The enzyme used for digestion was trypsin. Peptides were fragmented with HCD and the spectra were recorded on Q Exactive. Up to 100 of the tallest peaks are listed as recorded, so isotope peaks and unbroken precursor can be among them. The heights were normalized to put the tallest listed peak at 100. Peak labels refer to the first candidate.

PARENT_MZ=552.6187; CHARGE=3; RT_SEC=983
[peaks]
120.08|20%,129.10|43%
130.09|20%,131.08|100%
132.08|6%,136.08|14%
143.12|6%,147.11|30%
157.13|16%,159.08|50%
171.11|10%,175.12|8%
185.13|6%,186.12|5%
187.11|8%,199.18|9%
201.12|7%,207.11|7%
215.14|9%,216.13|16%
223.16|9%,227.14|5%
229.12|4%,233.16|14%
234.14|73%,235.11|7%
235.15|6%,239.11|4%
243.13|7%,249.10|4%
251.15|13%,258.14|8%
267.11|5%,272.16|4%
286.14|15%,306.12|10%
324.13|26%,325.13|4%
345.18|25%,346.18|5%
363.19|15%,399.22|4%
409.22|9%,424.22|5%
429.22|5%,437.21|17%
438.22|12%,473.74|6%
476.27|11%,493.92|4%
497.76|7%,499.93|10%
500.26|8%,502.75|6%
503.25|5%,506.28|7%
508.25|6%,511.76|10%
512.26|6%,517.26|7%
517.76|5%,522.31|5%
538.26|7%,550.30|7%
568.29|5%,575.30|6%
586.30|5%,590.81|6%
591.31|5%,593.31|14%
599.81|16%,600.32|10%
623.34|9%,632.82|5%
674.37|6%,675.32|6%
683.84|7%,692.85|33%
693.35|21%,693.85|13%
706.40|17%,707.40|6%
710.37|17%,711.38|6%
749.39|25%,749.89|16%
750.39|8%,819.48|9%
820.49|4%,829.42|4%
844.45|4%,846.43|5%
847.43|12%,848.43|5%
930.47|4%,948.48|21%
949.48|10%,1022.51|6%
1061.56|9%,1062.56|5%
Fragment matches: no assignments
Potential peptides: no peptide assigned